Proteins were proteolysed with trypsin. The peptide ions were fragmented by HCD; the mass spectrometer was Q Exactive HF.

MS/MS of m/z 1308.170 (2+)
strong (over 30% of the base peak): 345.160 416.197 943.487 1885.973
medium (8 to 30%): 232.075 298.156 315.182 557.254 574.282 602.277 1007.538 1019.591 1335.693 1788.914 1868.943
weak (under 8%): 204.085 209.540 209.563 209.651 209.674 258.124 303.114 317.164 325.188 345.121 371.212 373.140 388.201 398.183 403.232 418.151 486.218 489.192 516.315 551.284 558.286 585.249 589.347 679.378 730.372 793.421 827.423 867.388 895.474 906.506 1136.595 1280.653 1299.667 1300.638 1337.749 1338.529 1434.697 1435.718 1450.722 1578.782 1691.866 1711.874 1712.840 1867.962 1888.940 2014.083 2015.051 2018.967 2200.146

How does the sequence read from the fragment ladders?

The precursor m/z of 1308.170 at charge 2+ translates to a neutral mass of 2614.325 Da.

y series, C-terminal end first, starting from the mass of water plus a proton (19.018):
y? 403.232: +384.214 = an unassigned stretch
y? 516.315: +113.083 = L/I
y? 679.378: +163.063 = Y
y? 793.421: +114.043 = N
y? 906.506: +113.085 = L/I
y? 1019.591: +113.085 = L/I
y? 1335.693: +316.102 = an unassigned stretch
y? 1450.722: +115.029 = D
y? 1578.782: +128.060 = Q
y? 1691.866: +113.084 = L/I
y? 1788.914: +97.048 = P
y? 1885.973: +97.059 = P
y? 2200.146: +314.173 = a gap that may be K + W (this step gives no order)
Intact peptide (MH+) less the final y ion: 415.19 = an unassigned stretch

Stepping through the b ions from the N-terminus, beginning from a proton (1.007):
b2 232.075: +231.068 = a gap that may be A + C(+57.02) (this step gives no order)
b3 345.160: +113.085 = L/I
b4 416.197: +71.037 = A
b5 602.277: +186.080 = W
b6 730.372: +128.095 = K
b7 827.423: +97.051 = P
b? 1280.653: +453.230 = an unassigned stretch

Together the steps give <gap 231.068>LAWKPPLQD<gap 316.102>LLNYL<gap 384.214>, with each open stretch written as its mass. I and L are not distinguished.

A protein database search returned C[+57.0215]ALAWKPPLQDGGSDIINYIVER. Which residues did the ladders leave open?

231.068 Da is C[+57.0215]A, whose residues add up to 231.068.
316.102 Da is GGSD, whose residues add up to 316.102.
384.214 Da is VER, whose residues add up to 384.212.
Total: 2614.321 Da calculated, 2614.325 Da from the precursor.

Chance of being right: 99%
Matched peaks: b2 = 232.075, internal-AW = 258.124, internal-WK = 315.182, a3 = 317.164, b3 = 345.160, a4 = 388.201, b4-H2O = 398.183, y3 = 403.232, b4 = 416.197, y4 = 516.315, internal-PPLQD = 551.284, a5 = 574.282, b5 = 602.277, y5 = 679.378, b6 = 730.372, y6 = 793.421, b7 = 827.423, y7 = 906.506, y17++ = 943.487, y18++ = 1007.538, y8 = 1019.591, b11 = 1280.653, precursor-NH3++ = 1299.667, y12 = 1335.693, y13 = 1450.722, y14 = 1578.782, y15 = 1691.866, y16 = 1788.914, y17-H2O = 1867.962, y17-NH3 = 1868.943, y17 = 1885.973, y19 = 2200.146